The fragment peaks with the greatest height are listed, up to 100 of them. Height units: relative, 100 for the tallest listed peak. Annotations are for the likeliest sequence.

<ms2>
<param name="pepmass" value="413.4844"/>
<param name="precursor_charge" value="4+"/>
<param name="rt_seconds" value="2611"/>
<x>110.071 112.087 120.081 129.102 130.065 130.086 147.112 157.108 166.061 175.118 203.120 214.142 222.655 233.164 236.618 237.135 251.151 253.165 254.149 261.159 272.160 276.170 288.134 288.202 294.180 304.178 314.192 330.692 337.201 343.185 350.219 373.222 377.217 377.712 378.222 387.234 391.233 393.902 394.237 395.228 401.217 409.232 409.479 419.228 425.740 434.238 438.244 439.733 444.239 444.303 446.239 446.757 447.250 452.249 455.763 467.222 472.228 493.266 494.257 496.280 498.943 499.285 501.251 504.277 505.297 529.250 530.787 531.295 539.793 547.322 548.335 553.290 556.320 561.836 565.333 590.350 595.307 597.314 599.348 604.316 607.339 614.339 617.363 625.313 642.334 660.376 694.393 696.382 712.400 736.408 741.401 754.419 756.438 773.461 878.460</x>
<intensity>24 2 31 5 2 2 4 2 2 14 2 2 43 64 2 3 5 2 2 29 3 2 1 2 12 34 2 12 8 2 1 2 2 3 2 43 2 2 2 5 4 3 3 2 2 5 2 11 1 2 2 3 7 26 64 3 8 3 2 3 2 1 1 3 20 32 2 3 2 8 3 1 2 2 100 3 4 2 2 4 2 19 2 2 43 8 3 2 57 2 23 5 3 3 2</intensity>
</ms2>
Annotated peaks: 175.118 y(1)+, 444.303 y(3)+, 222.655 y(3)++, 660.376 y(5)+, 330.692 y(5)++, 773.461 y(6)+, 387.234 y(6)++, 455.763 y(7)++, 304.178 y(7)+++, 505.297 y(8)++, 337.201 y(8)+++, 561.836 y(9)++, 590.350 y(10)++, 393.902 y(10)+++, 498.943 y(12)+++, 343.185 b(2)+, 472.228 b(3)+, 236.618 b(3)++, 529.250 b(4)+, 642.334 b(5)+, 741.401 b(6)+, 878.460 b(7)+, 439.733 b(7)++, 496.280 b(8)++, 539.793 b(9)++, 604.316 b(10)++, 157.108 y(1)-H2O+, 314.192 y(2)-NH3+, 214.142 y(3)-NH3++, 556.320 y(4)-NH3+, 756.438 y(6)-NH3+, 446.757 y(7)-H2O++, 447.250 y(7)-NH3++, 625.313 b(5)-NH3+, 530.787 b(9)-H2O++, 595.307 b(10)-H2O++, 501.251 a(4)+, 614.339 a(5)+, 409.232 precursor-NH3++++, 237.135 internal VH, 251.151 internal HI, 350.219 internal LVH, 467.222 internal HISE, 110.071 imm(H), 112.087 imm(R-NH3), 394.237 y(10)+++ isotope, 409.479 precursor-NH3++++ isotope
Peptide call: RWEGLVHISELRR (confidence 99%)
Chemical formula: C73H119N25O19; Bond coverage: 11 of 12; Protein match: ATP-dependent RNA helicase DHX8 (DHX8, Q14562); Protein positions: 290-302; Species: Homo sapiens; Order taken from the database: L11-R12

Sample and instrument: The biological source of the sample is Homo sapiens. Proteolysis was carried out with trypsin. The experiment used HCD for fragmentation.